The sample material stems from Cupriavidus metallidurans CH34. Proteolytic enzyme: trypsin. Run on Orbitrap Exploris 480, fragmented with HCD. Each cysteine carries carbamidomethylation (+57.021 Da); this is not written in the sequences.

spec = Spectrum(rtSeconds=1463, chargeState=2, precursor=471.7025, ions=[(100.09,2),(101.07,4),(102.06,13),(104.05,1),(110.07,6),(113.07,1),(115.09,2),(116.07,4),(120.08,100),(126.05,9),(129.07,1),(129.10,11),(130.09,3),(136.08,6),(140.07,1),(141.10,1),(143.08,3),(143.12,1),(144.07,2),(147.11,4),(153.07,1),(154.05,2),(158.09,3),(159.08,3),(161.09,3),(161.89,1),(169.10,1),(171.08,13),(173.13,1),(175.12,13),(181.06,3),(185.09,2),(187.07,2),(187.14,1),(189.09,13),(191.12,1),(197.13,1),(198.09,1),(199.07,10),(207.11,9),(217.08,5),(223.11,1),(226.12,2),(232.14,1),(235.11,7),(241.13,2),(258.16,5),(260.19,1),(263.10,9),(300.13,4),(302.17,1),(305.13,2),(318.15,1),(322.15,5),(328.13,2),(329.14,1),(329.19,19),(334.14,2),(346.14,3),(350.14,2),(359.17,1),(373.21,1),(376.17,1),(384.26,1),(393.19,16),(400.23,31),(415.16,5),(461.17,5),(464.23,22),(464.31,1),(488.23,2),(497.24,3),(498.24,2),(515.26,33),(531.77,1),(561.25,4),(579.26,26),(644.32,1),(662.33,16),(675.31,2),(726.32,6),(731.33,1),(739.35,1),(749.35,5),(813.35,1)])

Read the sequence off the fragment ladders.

Precursor m/z = 471.7025, charge = 2+, neutral mass = 941.390 Da.

Starting from water plus a proton (19.018), the y series reads from the C-terminus:
y1 175.12: +156.10 = R
y2 322.15: +147.03 = M(+15.99)
y3 393.19: +71.04 = A
y4 464.23: +71.04 = A
y5 579.26: +115.03 = D
y6 726.32: +147.06 = F
y7 813.35: +87.03 = S
Remaining mass between the last y ion and MH+: 129.05 = E

ESFDAAM[Oxidation]R matches; calculated mass 941.391 Da.

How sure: 99%
Assigned peaks: y1 175.12, y2 322.15, y3 393.19, y4 464.23, y5 579.26, y6 726.32, y7 813.35, b2 217.08, y1-17 158.09, y2-64 258.16, y2-17 305.13, y3-64 329.19, y3-17 376.17, y4-64 400.23, y5-64 515.26, y5-18 561.25, y6-64 662.33, y7-64 749.35, b2-18 199.07, b3-18 346.14, b4-18 461.17, a1 102.06, a2 189.09, AA-28 internal 115.09, AA internal 143.08, DA-28 internal 159.08, DA internal 187.07, SF-28 internal 207.11, SF internal 235.11, FD internal 263.10, FDA internal 334.14, SFD internal 350.14, imm(M) 104.05, imm(F) 120.08